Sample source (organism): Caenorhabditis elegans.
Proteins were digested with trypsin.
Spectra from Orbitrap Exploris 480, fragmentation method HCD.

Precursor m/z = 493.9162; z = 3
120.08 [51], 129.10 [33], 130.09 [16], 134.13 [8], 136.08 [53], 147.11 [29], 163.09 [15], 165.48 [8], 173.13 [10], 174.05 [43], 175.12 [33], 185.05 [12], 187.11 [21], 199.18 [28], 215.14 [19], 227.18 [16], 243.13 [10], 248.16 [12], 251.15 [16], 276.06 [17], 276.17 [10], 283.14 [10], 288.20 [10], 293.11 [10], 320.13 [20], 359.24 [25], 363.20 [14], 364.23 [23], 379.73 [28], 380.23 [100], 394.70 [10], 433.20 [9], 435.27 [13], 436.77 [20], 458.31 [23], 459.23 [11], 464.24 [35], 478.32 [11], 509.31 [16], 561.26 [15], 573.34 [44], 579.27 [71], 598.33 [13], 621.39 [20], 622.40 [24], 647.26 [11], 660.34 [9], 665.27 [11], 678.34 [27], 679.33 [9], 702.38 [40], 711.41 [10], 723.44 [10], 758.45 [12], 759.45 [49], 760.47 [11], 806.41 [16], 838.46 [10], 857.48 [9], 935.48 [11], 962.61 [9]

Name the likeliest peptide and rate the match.
  YEAAETLEDVALR: very strong

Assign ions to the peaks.
immonium Y 136.08 | y1 175.12 | y2 288.20 | b2 293.11 | y3 359.24 | y4 458.31 | y5 573.34 | b6-H2O 647.26 | b6 665.27 | y6 702.38